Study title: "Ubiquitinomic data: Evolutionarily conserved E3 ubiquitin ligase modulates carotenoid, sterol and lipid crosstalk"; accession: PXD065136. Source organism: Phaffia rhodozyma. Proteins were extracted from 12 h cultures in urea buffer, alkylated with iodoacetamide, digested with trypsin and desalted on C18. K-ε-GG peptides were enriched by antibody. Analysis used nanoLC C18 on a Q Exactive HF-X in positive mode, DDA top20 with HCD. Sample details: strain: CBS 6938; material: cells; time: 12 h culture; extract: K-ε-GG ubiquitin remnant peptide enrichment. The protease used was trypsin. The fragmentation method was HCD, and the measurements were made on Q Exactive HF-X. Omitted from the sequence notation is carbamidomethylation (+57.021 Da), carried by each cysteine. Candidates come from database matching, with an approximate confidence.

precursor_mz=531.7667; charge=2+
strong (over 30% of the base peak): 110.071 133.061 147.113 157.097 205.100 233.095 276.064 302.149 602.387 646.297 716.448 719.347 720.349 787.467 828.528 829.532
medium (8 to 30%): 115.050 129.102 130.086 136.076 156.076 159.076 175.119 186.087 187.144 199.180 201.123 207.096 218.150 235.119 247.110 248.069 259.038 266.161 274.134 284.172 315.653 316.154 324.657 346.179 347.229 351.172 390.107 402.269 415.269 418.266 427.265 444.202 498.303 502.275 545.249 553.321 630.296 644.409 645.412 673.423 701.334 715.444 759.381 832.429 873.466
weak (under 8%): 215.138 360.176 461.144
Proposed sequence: DCNAAIASIK
Conf.: 0.99
Elemental formula: C43H75N13O16S
Theoretical neutral mass: 1061.5175 Da
Intensity explained: 19%
Backbone bonds with an ion: 6 of 9
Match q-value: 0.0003
Species: Phaffia rhodozyma
Order not fixed by the main ion series: D1-C2, A5-I6, S8-I9
Identified fragments:
- 147.113: y1 +K
- 347.229: y3 +SI
- 418.266: y4 +A
- 602.387: y6 +AI
- 673.423: y7 +A
- 787.467: y8 +N
- 276.064: b2 +DC
- 390.107: b3 +N
- 461.144: b4 +A
- 129.102: y1-H2O
- 130.086: y1-NH3
- 248.069: a2